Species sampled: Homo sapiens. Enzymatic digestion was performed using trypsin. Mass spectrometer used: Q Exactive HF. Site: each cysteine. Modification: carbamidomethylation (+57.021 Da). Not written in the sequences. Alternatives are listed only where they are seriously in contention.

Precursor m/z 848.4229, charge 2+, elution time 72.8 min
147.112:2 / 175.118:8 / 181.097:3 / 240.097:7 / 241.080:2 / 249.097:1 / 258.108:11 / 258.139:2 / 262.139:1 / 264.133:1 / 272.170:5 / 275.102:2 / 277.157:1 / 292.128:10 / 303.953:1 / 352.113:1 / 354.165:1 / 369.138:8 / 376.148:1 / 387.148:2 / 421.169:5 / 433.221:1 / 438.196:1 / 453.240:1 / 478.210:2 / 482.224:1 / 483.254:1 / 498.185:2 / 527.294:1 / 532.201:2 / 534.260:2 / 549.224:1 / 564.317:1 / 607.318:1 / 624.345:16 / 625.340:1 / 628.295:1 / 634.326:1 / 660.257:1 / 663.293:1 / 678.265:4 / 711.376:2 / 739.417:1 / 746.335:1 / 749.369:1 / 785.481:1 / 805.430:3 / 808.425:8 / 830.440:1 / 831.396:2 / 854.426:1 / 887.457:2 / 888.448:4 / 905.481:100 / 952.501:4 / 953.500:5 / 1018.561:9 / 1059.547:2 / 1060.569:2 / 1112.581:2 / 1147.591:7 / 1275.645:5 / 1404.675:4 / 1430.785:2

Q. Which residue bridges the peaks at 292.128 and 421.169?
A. Gap: 129.041 | Match: glutamate (E) | Residue mass: 129.043

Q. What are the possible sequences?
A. YQEQELPPSPPSAPR
Estimated confidence: 99%

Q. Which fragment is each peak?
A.
* 175.118 = y1
* 272.170 = y2
* 527.294 = y5
* 624.345 = y6
* 711.376 = y7
* 808.425 = y8
* 905.481 = y9
* 453.240 = y9++
* 1018.561 = y10
* 1147.591 = y11
* 1275.645 = y12
* 1404.675 = y13
* 292.128 = b2
* 421.169 = b3
* 549.224 = b4
* 678.265 = b5
* 607.318 = y6-NH3
* 887.457 = y9-H2O
* 888.448 = y9-NH3
* 275.102 = b2-NH3
* 532.201 = b4-NH3
* 660.257 = b5-H2O
* 264.133 = a2
* 240.097 = internal QE-H2O
* 258.108 = internal QE
* 369.138 = internal EQE-H2O
* 387.148 = internal EQE

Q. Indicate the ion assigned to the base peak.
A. m/z 905.481: y9, the last 9 residues (PPSPPSAPR), charge 1+.

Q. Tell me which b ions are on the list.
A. b2, b3, b4 and b5.

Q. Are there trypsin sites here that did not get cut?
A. No missed cleavages.